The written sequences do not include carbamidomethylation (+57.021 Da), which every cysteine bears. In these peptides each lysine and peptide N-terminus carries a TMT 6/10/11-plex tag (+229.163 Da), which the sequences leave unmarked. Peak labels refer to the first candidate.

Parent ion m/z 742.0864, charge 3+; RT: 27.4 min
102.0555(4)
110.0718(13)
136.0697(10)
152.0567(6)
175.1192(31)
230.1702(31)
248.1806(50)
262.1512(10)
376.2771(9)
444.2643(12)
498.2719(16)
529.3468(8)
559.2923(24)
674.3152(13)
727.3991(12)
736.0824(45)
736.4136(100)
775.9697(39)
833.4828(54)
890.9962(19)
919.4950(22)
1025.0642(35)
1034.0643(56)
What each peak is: 175.1192 (y1 +R) | 529.3468 (y5) | 775.9697 (y11(2+)) | 833.4828 (y12(2+) +D) | 890.9962 (y13(2+) +D) | 444.2643 (b2 +VD) | 559.2923 (b3 +D) | 674.3152 (b4 +D) | 727.3991 (b8(2+)) | 919.4950 (b12(2+)) | 736.0824 (precursor-H2O(3+)) | 736.4136 (precursor-NH3(3+)) | 102.0555 (Imm-E) | 110.0718 (Imm-H) | 230.1702 (whole tag)
Peptide candidates:
#1 VDDDRKHEIEAAIVR | 99%
Formula: C90[13C]8H164N26[15N]2O30; Theoretical neutral mass: 2223.2377 Da; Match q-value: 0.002; From protein: Cullin-3 (CUL3, Q13618); Organism: Homo sapiens; Observed mass: 2223.237 Da; Residues the ladder does not order: V1-D2, R5-E8, I9-E10, I13-V14

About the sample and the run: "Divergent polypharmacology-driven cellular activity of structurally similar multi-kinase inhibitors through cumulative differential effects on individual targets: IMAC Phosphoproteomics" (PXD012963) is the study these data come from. In terms of species, the sample is from Homo sapiens. The sample: strain: NCI-H1155; material: cells; health: lung cancer cell line; dose: 1 µM; time: 3 h; extract: IMAC phosphopeptide enrichment; tmt channels: DMSO vehicle, foretinib, cabozantinib (duplicates each). For digestion, trypsin was used. Instrument = Q Exactive.